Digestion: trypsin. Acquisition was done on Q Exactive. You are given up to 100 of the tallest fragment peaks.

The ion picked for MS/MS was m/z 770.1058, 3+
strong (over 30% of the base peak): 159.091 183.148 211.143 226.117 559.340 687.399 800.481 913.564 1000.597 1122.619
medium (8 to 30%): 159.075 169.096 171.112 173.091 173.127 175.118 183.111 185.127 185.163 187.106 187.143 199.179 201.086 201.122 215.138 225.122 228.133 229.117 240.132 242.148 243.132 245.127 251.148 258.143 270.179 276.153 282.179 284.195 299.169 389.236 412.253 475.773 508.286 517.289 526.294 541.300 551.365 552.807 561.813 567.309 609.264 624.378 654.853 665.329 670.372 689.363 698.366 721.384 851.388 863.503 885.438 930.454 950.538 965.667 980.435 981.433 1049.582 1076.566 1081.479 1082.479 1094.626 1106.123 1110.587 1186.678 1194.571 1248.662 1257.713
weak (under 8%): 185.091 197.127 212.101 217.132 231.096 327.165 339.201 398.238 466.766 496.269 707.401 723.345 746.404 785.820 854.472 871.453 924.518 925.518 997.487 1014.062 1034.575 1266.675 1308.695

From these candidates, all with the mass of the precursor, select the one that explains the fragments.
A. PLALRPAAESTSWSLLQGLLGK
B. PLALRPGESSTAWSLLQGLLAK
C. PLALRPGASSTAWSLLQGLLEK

C, which is PLALRPGASSTAWSLLQGLLEK. Ion types: b and y; matched: 6 for A, 6 for B and 24 for C.

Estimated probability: 99%
Peak assignments:
m/z 159.09: imm(W)
m/z 1122.62: b12
m/z 1000.60: y9
m/z 800.48: y7
m/z 183.15: a2
m/z 559.34: y5
m/z 226.12: internal PGA
m/z 687.40: y6
m/z 913.56: y8
m/z 211.14: b2
m/z 517.29: b11-H2O^2
m/z 1186.68: y10
m/z 1094.63: a12
m/z 201.12: internal SL
m/z 242.15: internal LQ
m/z 670.37: y6-NH3
m/z 173.13: internal SL-CO
m/z 552.81: b12-H2O^2
m/z 215.14: internal LE-CO
m/z 1049.58: y20^2
m/z 698.37: b14^2
m/z 389.24: y3
m/z 173.09: internal TA
m/z 561.81: b12^2
m/z 551.37: b5
m/z 299.17: internal LQG
m/z 276.15: y2
m/z 282.18: b3
m/z 171.11: internal GL
m/z 1106.12: y21^2
m/z 258.14: y2-H2O
m/z 526.29: b11^2
m/z 654.85: b13^2
m/z 243.13: internal LE
m/z 225.12: internal LE-H2O
m/z 950.54: b10
m/z 284.20: internal GLL
m/z 159.08: internal AS
m/z 689.36: b14-H2O^2
m/z 412.25: internal LLQG
m/z 1257.71: y11
m/z 185.13: internal LA
m/z 475.77: b10^2
m/z 863.50: b9
m/z 183.11: internal SL-H2O
m/z 1014.06: y19^2
m/z 466.77: b10-H2O^2
m/z 1308.70: b13